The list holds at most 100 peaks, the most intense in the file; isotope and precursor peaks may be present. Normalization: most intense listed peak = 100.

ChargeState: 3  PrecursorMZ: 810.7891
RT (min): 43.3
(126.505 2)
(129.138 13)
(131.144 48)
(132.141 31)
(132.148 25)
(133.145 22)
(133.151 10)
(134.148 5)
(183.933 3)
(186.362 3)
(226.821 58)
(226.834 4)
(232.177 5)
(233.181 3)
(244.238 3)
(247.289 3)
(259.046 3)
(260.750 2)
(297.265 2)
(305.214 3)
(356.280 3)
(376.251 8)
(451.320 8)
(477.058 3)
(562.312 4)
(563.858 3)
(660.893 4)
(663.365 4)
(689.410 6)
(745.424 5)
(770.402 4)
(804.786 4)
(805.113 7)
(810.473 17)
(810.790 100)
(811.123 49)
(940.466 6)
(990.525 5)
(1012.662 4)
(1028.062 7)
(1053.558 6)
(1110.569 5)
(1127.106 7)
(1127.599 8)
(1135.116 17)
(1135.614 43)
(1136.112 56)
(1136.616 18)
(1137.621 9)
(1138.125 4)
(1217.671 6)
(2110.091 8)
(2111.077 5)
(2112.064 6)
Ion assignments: [(129.138, "reporter"), (131.144, "reporter"), (132.141, "reporter"), (132.148, "reporter"), (133.145, "reporter"), (133.151, "reporter"), (134.148, "reporter"), (305.214, "tag ion"), (376.251, "b1"), (451.320, "y1"), (562.312, "b3"), (563.858, "y4^2+"), (660.893, "y6^2+"), (663.365, "b4"), (689.410, "y7^2+"), (804.786, "p-H2O^3+"), (805.113, "p-NH3^3+"), (810.790, "p^3+"), (811.123, "p^3+ 13C"), (940.466, "b6"), (990.525, "b13^2+"), (1012.662, "y3"), (1028.062, "y13^2+"), (1053.558, "b7"), (1110.569, "b8")]
ID: [TMTpro]-AGETYNIGGHNEK[TMTpro]K[TMTpro]
Posterior probability: 0.99
Modifications: a TMTpro tag on the N-terminus, a TMTpro tag on K13 and a TMTpro tag on K14
Molecular formula: C88[13C]21H175N23[15N]6O32
Precursor mass error: -1.2 ppm
Bonds covered: 9 of 13
Residues whose order the peaks leave open: G2-E3, Y5-N6, G9-H10, E12-K13

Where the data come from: Protease for the digest: trypsin. The data come from Orbitrap Fusion Lumos.